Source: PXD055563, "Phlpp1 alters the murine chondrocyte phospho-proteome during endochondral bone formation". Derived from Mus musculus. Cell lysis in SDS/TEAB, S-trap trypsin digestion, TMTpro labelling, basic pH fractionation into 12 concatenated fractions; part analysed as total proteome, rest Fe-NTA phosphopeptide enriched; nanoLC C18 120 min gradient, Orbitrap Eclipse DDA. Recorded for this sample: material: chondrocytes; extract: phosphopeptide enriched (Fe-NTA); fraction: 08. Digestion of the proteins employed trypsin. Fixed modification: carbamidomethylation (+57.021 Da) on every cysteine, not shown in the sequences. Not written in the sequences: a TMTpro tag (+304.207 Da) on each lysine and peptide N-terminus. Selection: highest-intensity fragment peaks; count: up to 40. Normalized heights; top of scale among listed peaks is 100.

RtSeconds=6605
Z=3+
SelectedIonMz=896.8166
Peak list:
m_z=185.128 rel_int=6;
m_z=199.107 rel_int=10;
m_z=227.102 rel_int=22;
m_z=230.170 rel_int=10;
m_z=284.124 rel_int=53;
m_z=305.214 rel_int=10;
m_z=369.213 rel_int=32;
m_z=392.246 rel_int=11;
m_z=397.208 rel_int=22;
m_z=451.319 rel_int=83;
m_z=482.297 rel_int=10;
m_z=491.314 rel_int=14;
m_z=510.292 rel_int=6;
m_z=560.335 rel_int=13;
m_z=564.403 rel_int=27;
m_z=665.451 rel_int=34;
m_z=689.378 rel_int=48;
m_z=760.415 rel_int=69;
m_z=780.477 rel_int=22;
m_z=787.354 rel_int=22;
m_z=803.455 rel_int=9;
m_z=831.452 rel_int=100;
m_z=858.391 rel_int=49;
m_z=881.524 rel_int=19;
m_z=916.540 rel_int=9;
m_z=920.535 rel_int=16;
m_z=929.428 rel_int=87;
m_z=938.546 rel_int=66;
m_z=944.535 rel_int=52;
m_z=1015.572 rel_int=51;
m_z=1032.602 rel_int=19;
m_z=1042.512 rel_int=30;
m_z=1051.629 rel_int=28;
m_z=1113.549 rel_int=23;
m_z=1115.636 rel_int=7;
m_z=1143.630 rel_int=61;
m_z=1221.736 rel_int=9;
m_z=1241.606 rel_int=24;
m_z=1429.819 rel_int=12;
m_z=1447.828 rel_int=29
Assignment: SVS[+79.9663]EAALAQPEGLLGTDTLK, probability 99%
Elemental formula: C102[13C]14H197N24[15N]4O41P | Error: -0.0 ppm | Explained intensity: 92% | Bond coverage: 16 of 19 | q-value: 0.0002 | Protein: Hormone-sensitive lipase (Lipe, P54310) | Residues: 557-576 | Observed mass: 2687.428 Da
Assigned peaks: 185.13 (int(AL)), 199.11 (int(PE-CO)), 227.10 (int(PE)), 284.12 (int(PEG)), 305.21 (intact tag), 392.25 (b1), 397.21 (int(PEGL)), 451.32 (y1), 491.31 (b2), 510.29 (int(PEGLL)), 560.34 (b3-H3PO4), 564.40 (y2), 665.45 (y3), 689.38 (b4-H3PO4), 760.42 (b5-H3PO4), 780.48 (y4), 787.35 (b4), 831.45 (b6-H3PO4), 858.39 (b5), 881.52 (y5), 920.54 (y6-H2O), 929.43 (b6), 938.55 (y6), 944.54 (b7-H3PO4), 1015.57 (b8-H3PO4), 1042.51 (b7), 1051.63 (y7), 1113.55 (b8), 1143.63 (b9-H3PO4), 1221.74 (y9), 1241.61 (b9), 1429.82 (y11-H2O), 1447.83 (y11)